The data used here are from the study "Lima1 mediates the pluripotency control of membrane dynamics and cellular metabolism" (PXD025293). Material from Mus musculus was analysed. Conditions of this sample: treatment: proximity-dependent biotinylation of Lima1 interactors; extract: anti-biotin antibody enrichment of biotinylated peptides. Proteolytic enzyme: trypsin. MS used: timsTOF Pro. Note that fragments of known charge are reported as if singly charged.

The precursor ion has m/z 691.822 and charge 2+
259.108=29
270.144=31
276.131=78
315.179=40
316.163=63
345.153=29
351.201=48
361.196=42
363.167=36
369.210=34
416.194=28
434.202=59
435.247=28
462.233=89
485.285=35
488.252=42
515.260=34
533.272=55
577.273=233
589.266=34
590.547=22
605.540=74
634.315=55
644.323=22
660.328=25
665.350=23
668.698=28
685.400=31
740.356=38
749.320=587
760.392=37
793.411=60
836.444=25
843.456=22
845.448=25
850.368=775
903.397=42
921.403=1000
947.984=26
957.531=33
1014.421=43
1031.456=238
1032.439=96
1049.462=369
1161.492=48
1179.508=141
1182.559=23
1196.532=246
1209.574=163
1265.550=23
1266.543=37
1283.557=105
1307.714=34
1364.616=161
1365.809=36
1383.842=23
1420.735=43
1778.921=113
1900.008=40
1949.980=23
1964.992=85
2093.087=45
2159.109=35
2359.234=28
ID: VSFQATGDSEWR
ID confidence: 99%
Explained intensity: 70% | Backbone bonds with an ion: 8 of 11 | Protein: Complement component 1 Q subcomponent-binding protein, mitochondrial (C1qbp, O35658) | Protein positions: 205-216 | Organism: Mus musculus | Measured neutral mass: 1381.629 Da | Peptide ends: one end was not made by the enzyme | Order taken from the database: G7-D8, S9-E10, W11-R12
Peak identities: 361.196 -> y2; 577.273 -> y4; 749.320 -> y6; 850.368 -> y7; 921.403 -> y8; 1049.462 -> y9; 1196.532 -> y10; 1283.557 -> y11; 462.233 -> b4; 533.272 -> b5; 634.315 -> b6; 903.397 -> y8-H2O; 1031.456 -> y9-H2O; 1032.439 -> y9-NH3; 1179.508 -> y10-NH3; 1265.550 -> y11-H2O; 1266.543 -> y11-NH3; 316.163 -> b3-H2O; 515.260 -> b5-H2O; 345.153 -> internal SFQ-H2O; 363.167 -> internal SFQ; 434.202 -> internal SFQA